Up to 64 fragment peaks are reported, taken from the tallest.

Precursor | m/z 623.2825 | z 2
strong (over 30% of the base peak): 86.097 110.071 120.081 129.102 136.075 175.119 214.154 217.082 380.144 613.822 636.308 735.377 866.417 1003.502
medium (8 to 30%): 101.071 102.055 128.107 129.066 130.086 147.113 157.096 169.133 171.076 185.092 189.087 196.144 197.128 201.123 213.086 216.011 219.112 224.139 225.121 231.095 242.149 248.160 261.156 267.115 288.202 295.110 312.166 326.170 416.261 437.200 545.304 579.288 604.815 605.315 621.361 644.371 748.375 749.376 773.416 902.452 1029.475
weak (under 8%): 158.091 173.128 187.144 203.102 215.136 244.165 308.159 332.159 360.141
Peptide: TDYMVGSYGPR - 0.99
PTMs: none
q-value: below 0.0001
Protein match: Rho GDP-dissociation inhibitor 1 (Arhgdia, Q99PT1)
Protein positions: 142-152
Organism: Mus musculus
Ions assigned: 175.119 [y1], 579.288 [y5], 636.308 [y6], 735.377 [y7], 866.417 [y8], 1029.475 [y9], 217.082 [b2], 380.144 [b3], 158.091 [y1-NH3], 312.166 [y3-NH3], 189.087 [a2], 136.075 [Y immonium]
Another precursor seems to contribute: QLTEEVEQLR, 2+, precursor 622.83. Ions: 242.149 [b2], 288.202 [y2], 416.261 [y3], 545.304 [y4], 644.371 [y5], 773.416 [y6], 902.452 [y7], 1003.502 [y8]

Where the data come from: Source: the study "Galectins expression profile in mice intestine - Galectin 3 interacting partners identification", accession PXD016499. Sample: Mus musculus. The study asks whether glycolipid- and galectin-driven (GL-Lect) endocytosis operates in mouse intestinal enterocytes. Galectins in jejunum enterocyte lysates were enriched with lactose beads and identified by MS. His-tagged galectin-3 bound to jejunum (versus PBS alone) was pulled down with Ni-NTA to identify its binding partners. Sample details: strain: C57BL/6; material: jejunum enterocytes. enzyme=trypsin. The data were collected using HCD fragmentation.